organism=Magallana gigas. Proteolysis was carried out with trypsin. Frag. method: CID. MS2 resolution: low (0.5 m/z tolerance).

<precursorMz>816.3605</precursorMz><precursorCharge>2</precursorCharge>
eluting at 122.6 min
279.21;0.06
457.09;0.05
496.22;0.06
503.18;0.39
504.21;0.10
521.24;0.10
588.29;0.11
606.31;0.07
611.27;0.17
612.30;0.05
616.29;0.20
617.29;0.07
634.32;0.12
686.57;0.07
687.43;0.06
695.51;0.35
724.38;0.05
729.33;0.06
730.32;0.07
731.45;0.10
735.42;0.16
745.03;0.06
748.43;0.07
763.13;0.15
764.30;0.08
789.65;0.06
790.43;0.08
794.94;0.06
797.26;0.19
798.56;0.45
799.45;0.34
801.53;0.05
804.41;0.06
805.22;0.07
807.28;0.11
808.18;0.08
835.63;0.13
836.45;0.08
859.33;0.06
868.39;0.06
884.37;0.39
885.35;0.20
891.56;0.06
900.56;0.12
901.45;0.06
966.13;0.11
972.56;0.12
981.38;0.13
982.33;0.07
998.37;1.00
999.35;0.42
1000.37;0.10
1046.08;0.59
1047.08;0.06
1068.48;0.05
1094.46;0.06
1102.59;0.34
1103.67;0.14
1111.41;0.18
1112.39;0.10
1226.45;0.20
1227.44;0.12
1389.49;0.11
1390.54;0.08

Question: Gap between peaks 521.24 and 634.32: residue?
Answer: The two peaks differ by 113.08; this matches leucine or isoleucine (L/I), residue mass 113.08.

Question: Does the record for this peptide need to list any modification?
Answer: The answer is no.

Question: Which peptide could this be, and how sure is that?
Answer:
#1 ELYDINSWDDYAK [90%]

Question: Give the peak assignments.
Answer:
y8: 998.37
y8 13C: 999.35
y7: 884.37
b4-H2O: 503.18
y11(2+): 695.51
b5-H2O: 616.29
y7 13C: 885.35
y10: 1226.45
y6: 797.26
y9: 1111.41
y5: 611.27
y8-NH3: 981.38
b5: 634.32
y10 13C: 1227.44
y11: 1389.49
precursor-H2O(2+): 807.28
b4: 521.24
b4-H2O 13C: 504.21
y9 13C: 1112.39
y11 13C: 1390.54
b6: 748.43
y8-NH3 13C: 982.33
b5-H2O 13C: 617.29
a5: 606.31
b6-H2O: 730.32
y9-NH3: 1094.46
y4: 496.22
y5 13C: 612.30

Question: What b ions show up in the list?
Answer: b4, b5 and b6.

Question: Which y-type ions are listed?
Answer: y4, y5, y6, y7, y8, y9, y10 and y11.